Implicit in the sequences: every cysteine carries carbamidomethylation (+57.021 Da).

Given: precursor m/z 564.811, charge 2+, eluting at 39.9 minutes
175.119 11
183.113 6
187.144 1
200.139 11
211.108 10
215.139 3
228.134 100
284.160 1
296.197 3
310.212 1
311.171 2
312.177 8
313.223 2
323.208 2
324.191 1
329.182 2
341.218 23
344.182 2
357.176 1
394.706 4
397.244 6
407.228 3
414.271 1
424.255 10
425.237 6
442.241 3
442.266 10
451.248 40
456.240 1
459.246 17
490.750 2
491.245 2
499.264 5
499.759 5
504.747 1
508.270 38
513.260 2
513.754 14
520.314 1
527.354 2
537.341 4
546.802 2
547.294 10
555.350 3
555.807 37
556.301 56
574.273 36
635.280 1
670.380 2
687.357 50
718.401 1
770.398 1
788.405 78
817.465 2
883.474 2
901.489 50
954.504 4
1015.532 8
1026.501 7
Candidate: LNLTLDFHR - secure, 99%
Modified residues: none
Formula: C51H81N15O14
Calculated mass: 1127.6087 Da
Explained intensity: 90%
Backbone bonds with an ion: 8 of 8
What each peak is: 175.119 = y1; 312.177 = y2; 459.246 = y3; 574.273 = y4; 687.357 = y5; 344.182 = y5 2+; 788.405 = y6; 394.706 = y6 2+; 901.489 = y7; 451.248 = y7 2+; 1015.532 = y8; 508.270 = y8 2+; 228.134 = b2; 341.218 = b3; 442.266 = b4; 555.350 = b5; 670.380 = b6; 954.504 = b8; 770.398 = y6-H2O; 883.474 = y7-H2O; 442.241 = y7-H2O 2+; 499.264 = y8-H2O 2+; 499.759 = y8-NH3 2+; 211.108 = b2-NH3; 323.208 = b3-H2O; 324.191 = b3-NH3; 424.255 = b4-H2O; 425.237 = b4-NH3; 537.341 = b5-H2O; 200.139 = a2; 313.223 = a3; 414.271 = a4; 527.354 = a5; 555.807 = prec-H2O 2+; 556.301 = prec-NH3 2+; 187.144 = internal LT-CO; 215.139 = internal LT; 311.171 = internal NLT-H2O; 329.182 = internal NLT

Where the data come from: These are HCD spectra. The sample consists of synthetic peptides.